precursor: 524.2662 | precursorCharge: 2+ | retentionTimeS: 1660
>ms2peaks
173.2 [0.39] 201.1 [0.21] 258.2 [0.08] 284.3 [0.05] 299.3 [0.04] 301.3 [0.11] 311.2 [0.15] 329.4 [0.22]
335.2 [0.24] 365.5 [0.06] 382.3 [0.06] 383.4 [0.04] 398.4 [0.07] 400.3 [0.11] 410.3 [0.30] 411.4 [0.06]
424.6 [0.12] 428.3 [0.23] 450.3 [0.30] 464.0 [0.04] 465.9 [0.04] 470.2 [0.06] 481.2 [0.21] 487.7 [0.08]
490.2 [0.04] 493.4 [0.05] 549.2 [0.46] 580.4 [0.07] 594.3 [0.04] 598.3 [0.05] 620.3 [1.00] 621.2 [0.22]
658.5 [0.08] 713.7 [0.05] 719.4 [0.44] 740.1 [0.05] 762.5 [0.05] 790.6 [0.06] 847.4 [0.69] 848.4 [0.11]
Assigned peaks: y2 (335.2), y3 (450.3), y4 (549.2), y5 (620.3), y6 (719.4), y7 (790.6), y8 (847.4), y8++ (424.6), b2 (201.1), b3 (258.2), b4 (329.4), b5 (428.3), b7 (598.3), b4-H2O (311.2), b5-H2O (410.3), b6-H2O (481.2), b7-H2O (580.4), a2 (173.2), a4 (301.3), a5 (400.3), b5-H2O M+1 (411.4), y5 M+1 (621.2), y8 M+1 (848.4)
Interpretation: TVGAVAVDC[Carbamidomethyl]R
Reliability: 0.99
Could also be: none close
Modified residues: carbamidomethylation on C9
Formula: C42H74N14O15S
Monoisotopic mass: 1046.5179 Da
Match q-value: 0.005
Stretches of unproven order: T1-V2, C9-R10

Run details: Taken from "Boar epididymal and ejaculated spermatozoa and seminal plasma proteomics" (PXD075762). Species sampled: Sus scrofa domesticus. Conditions of this sample: strain: Pietrain; material: epididymal spermatozoa; health: mature fertile; fraction: gel band 17; extract: SDS extraction, SDS-PAGE in-gel tryptic digest. Protein cleavage by trypsin. Fragmentation by CID; spectra measured on LTQ Orbitrap Velos. MS2 resolution: low (0.5 m/z tolerance).